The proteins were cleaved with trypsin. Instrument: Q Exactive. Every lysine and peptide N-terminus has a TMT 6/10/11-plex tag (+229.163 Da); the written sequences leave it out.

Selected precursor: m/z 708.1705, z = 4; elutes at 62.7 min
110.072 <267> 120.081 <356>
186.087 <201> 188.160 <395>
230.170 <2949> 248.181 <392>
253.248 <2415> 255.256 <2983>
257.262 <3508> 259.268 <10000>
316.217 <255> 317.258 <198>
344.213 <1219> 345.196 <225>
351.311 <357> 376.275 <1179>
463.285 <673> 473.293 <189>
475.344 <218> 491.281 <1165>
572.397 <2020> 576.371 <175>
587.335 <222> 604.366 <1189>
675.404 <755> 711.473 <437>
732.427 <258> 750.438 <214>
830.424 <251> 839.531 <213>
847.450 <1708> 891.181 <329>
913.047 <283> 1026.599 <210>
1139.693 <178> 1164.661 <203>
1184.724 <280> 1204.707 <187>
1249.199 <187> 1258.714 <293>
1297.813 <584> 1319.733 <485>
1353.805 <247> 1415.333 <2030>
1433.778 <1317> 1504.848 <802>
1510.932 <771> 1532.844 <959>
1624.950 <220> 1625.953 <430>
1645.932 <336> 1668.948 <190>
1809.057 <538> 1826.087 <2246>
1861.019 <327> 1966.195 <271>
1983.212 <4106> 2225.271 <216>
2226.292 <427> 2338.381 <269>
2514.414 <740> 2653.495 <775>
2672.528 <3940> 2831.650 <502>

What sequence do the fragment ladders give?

Precursor m/z = 708.1705, charge = 4+, neutral mass = 2828.653 Da.

The y ladder begins at 19.018 (water plus a proton) and is read from the C-terminus:
y1 376.275: +357.257 = K(+229.16)
y2 475.344: +99.069 = V
y3 572.397: +97.053 = P
y? 1184.724: +612.327 = a stretch that the mass alone does not identify
y? 1297.813: +113.089 = L/I
y? 1510.932: +213.119 = a mass that would fit G + R, or N + V
y? 1625.953: +115.021 = D
y? 1983.212: +357.259 = K(+229.16)
y? 2226.292: +243.080 = a mass that would fit D + Q, or E + N
MH+ minus the last y ion: 603.37 = a stretch that the mass alone does not identify

From a start of one proton (1.007), the b ions read from the N-terminal end:
b1 344.213: +343.206 = N with the terminal +229.16
b2 491.281: +147.068 = F
b3 604.366: +113.085 = L/I
b4 675.404: +71.038 = A
b5 732.427: +57.023 = G
b6 847.450: +115.023 = D
b7 1204.707: +357.257 = K(+229.16)
b8 1319.733: +115.026 = D
b9 1433.778: +114.045 = N
b10 1532.844: +99.066 = V
b11 1645.932: +113.088 = L/I
b13 1861.019: +215.087 = a mass that would fit N + T, or Q + S

Joining the ladders at b 1861.019 and y 572.397: 397.25 = a stretch that the mass alone does not identify

Result: NFLAGDKDNVL(215.087 Da)(397.25 Da)PVK, incomplete where a mass is shown. Mass does not tell L from I, so L stands for either.

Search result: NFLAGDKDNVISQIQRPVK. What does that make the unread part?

215.087: SQ, 215.091 by calculation
397.25: IQR, 397.244 by calculation
Whole peptide: calculated 2828.648 Da, measured 2828.653.

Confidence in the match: 99%
Fragment ions: 120.081 -> Imm-F, 230.170 -> cleaved tag, 316.217 -> a(1), 344.213 -> b(1), 376.275 -> y(1), 463.285 -> a(2), 475.344 -> y(2), 491.281 -> b(2), 572.397 -> y(3), 576.371 -> a(3), 587.335 -> b(3)-NH3, 604.366 -> b(3), 675.404 -> b(4), 711.473 -> y(4)-NH3, 732.427 -> b(5), 830.424 -> b(6)-NH3, 839.531 -> y(5)-NH3, 847.450 -> b(6), 1184.724 -> y(8), 1204.707 -> b(7), 1297.813 -> y(9), 1319.733 -> b(8), 1415.333 -> precursor(2+), 1433.778 -> b(9), 1504.848 -> a(10), 1510.932 -> y(11), 1532.844 -> b(10), 1625.953 -> y(12), 1645.932 -> b(11), 1861.019 -> b(13), 1966.195 -> y(13)-NH3, 1983.212 -> y(13), 2226.292 -> y(16)